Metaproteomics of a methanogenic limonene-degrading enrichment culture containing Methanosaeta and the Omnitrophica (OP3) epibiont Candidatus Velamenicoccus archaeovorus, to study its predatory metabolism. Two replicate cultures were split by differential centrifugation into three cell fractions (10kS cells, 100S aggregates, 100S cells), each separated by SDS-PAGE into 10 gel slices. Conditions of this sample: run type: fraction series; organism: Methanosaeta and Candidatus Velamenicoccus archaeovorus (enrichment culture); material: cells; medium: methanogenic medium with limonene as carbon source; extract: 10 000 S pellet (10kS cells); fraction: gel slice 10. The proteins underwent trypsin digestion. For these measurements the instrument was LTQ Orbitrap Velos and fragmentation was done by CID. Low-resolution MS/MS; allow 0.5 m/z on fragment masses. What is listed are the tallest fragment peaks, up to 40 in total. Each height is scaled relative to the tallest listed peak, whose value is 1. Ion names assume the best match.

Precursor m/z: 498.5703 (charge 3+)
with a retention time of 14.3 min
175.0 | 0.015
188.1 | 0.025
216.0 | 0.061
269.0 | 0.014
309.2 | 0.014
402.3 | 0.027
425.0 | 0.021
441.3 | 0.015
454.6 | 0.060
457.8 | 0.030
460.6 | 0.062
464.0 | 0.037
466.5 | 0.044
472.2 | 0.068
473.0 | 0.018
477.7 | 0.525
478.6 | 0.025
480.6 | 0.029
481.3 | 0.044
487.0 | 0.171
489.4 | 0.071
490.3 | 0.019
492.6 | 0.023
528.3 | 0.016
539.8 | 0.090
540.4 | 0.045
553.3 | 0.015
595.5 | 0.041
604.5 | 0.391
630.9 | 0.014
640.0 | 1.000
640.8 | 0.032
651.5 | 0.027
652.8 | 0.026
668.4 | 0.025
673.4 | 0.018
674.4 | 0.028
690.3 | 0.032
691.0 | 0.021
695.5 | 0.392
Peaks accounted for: 489.4 [y4] | 402.3 [y7(2+)] | 466.5 [y8(2+)] | 539.8 [y9(2+)] | 604.5 [y10(2+)] | 640.0 [y11(2+)] | 690.3 [y12(2+)] | 216.0 [b2] | 472.2 [y4-NH3] | 473.0 [y4-NH3 iso1] | 490.3 [y4 iso1]
Assignment: NTAEFQGEKNAER - almost certain
Modifications: none; Elemental formula: C61H96N20O24; Precursor error: -1.0 ppm; Explained intensity: 50%; Backbone bonds with an ion: 7 of 12; Precursor neutral mass: 1492.689 Da; Stretches of unproven order: G7-K9, N10-R13